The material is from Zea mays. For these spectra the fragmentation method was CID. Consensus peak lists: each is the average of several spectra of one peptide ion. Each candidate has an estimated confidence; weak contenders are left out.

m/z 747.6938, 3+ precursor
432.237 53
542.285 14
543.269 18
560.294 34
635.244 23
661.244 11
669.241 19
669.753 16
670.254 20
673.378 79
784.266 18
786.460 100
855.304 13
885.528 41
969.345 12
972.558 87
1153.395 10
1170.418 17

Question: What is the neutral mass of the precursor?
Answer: The neutral mass is 2240.060 Da, from (m/z − 1.00728) × 3.

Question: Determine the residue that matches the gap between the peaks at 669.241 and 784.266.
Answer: Measured gap 115.025 versus residue mass 115.027: a match to aspartate (D).

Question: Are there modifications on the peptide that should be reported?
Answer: Negative.

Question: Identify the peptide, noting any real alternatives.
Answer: YEDNFDANSNVSVIIQPTSK - high

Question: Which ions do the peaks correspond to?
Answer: 432.237 = y(4)+, 542.285 = y(5)-H2O+, 543.269 = y(5)-NH3+, 560.294 = y(5)+, 669.241 = b(5)+, 673.378 = y(6)+, 784.266 = b(6)+, 786.460 = y(7)+, 855.304 = b(7)+, 885.528 = y(8)+, 969.345 = b(8)+, 972.558 = y(9)+, 1153.395 = b(10)-NH3+, 1170.418 = b(10)+

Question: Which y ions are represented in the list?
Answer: y4, y5, y6, y7, y8 and y9.

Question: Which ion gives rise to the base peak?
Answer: m/z 786.460 represents y(7)+, namely the last 7 residues (IIQPTSK), charge 1+.

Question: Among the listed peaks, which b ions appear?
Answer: b5, b6, b7, b8 and b10.

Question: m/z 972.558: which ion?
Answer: The peak at m/z 972.558 is y(9)+: the last 9 residues (SVIIQPTSK), charge 1+.